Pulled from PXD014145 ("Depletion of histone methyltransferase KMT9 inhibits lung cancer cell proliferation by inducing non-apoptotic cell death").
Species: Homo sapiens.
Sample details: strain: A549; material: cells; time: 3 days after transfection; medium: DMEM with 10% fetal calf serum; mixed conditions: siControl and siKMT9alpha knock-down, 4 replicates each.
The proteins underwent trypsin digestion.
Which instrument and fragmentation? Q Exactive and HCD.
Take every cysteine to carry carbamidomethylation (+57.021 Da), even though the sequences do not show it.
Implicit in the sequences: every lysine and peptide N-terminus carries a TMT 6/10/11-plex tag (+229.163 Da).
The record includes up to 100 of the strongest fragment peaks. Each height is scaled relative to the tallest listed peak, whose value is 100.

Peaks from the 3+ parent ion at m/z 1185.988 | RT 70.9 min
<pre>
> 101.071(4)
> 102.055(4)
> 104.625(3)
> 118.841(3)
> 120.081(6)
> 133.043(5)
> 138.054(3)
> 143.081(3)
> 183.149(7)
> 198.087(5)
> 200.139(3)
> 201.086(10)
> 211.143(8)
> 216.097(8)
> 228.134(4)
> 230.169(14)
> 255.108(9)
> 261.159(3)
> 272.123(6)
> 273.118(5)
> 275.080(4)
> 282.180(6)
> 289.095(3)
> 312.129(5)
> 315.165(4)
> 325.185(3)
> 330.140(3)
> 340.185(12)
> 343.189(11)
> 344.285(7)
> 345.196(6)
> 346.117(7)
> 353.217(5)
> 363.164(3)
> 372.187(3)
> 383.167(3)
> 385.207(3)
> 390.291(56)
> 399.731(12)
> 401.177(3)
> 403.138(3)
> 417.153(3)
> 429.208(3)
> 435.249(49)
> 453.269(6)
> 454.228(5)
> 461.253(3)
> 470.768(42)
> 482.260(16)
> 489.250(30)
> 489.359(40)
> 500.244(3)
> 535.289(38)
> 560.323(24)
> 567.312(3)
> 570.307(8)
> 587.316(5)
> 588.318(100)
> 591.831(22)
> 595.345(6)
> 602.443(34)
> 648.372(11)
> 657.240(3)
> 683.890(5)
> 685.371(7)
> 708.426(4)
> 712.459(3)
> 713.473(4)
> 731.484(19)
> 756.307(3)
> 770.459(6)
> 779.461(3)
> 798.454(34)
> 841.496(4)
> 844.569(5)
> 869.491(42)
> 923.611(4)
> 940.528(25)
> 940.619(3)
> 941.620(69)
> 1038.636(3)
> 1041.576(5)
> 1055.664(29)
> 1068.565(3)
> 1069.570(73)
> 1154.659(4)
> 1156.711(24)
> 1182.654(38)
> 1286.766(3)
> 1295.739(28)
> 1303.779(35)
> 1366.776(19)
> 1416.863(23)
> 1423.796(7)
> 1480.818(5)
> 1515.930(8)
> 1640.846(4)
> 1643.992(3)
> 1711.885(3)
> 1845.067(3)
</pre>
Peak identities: no assignments
Proposed sequence: no reliable match